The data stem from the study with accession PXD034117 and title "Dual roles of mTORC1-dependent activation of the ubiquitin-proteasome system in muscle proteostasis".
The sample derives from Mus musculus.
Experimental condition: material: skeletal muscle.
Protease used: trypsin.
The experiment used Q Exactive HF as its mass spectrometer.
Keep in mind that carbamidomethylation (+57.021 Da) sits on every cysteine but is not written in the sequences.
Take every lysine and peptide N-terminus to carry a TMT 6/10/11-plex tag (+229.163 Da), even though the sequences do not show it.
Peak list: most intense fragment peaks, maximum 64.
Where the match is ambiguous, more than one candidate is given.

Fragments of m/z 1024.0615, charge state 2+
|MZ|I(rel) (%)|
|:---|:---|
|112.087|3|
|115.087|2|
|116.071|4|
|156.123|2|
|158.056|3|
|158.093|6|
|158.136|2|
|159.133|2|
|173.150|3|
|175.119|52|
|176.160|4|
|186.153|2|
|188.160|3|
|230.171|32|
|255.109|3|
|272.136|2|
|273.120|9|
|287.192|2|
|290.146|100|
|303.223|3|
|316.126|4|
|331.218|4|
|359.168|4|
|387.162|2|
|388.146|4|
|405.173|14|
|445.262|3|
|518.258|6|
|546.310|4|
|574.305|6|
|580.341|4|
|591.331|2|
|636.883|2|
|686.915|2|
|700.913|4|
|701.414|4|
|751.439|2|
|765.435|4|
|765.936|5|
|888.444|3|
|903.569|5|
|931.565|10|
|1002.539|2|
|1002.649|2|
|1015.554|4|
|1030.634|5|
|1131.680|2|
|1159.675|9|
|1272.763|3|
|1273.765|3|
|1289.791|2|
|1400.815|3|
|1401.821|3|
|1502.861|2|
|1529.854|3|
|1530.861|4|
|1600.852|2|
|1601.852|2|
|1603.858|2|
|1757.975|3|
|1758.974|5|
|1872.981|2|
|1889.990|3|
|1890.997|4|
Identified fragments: R-NH3 immonium 112.087, y1-NH3 158.093, y1 175.119, whole tag 230.171, y2-H2O 272.136, y2-NH3 273.120, y2 290.146, a1 303.223, b1 331.218, y3-H2O 387.162, y3-NH3 388.146, y3 405.173, b2 445.262, y4 518.258, a3 546.310, b3 574.305, b6++ 580.341, b7++ 636.883, b8++ 700.913, b8++ isotope 701.414, b9++ 765.435, b9++ isotope 765.936, y7 888.444, a4 903.569, b4 931.565, parent-NH3++ 1015.554, b5 1030.634, a6 1131.680, b6 1159.675, b7 1272.763, b7 isotope 1273.765, b8 1400.815, b8 isotope 1401.821, b9 1529.854, b9 isotope 1530.861, b11 1757.975, b11 isotope 1758.974
Shortlist: {"TNEKVELQELN[+0.9840]DR": "99%"}
Formula: C81[13C]8H149N21[15N]2O31
Theoretical neutral mass: 2046.0999 Da
Mass error: +4.2 ppm
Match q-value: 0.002
Observed mass: 2046.108 Da